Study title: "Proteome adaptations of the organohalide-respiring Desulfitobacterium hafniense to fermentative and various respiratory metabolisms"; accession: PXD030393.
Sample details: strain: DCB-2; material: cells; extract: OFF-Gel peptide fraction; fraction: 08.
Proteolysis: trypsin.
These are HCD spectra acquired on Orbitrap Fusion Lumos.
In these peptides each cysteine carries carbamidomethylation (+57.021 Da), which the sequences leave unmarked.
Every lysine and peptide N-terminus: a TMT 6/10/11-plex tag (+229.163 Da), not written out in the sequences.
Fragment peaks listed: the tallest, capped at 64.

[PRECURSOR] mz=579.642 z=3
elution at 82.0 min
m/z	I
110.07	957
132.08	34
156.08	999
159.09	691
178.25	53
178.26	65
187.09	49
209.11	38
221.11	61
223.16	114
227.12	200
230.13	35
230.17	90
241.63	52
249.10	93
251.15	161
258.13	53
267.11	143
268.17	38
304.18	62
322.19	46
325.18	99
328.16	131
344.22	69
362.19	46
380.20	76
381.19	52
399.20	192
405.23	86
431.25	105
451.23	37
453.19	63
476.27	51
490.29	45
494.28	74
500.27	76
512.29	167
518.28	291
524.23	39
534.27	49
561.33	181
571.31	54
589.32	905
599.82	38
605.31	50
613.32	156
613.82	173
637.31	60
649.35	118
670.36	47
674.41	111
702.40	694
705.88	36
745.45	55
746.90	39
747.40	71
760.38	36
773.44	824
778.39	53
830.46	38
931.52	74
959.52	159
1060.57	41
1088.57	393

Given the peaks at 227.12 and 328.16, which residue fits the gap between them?
A gap of 101.04 fits threonine (T), residue mass 101.05.

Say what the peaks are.
156.08 → y1
227.12 → y2
328.16 → y3
399.20 → y4
512.29 → y5
649.35 → y6
325.18 → y6++
778.39 → y7
344.22 → b1
431.25 → b2
518.28 → b3
589.32 → b4
702.40 → b5
773.44 → b6
959.52 → b7
1088.57 → b8
613.32 → b9++
209.11 → y2-H2O
381.19 → y4-H2O
494.28 → y5-H2O
760.38 → y7-H2O
500.27 → b3-H2O
571.31 → b4-H2O
746.90 → b12-H2O++
490.29 → a3
561.33 → a4
674.41 → a5
745.45 → a6
931.52 → a7
1060.57 → a8
223.16 → internal HL-CO
230.13 → internal AW-CO
249.10 → internal EH-H2O
251.15 → internal HL
258.13 → internal AW
267.11 → internal EH
322.19 → internal HLA
362.19 → internal EHL-H2O
380.20 → internal EHL
451.23 → internal EHLA
453.19 → internal WEH
524.23 → internal AWEH
110.07 → imm H
159.09 → imm W
230.17 → cleaved tag
613.82 → b9++ isotope

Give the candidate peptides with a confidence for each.
NSSALAWEHLATAH (confidence 99%)

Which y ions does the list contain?
y1, y2, y3, y4, y5, y6 and y7.

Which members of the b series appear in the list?
b1, b2, b3, b4, b5, b6, b7, b8 and b9.

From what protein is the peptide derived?
uroporphyrinogen-III C-methyltransferase (Dhaf_3353, B8G2M1), residues 153 to 166.

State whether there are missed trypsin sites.
Missed sites: 0.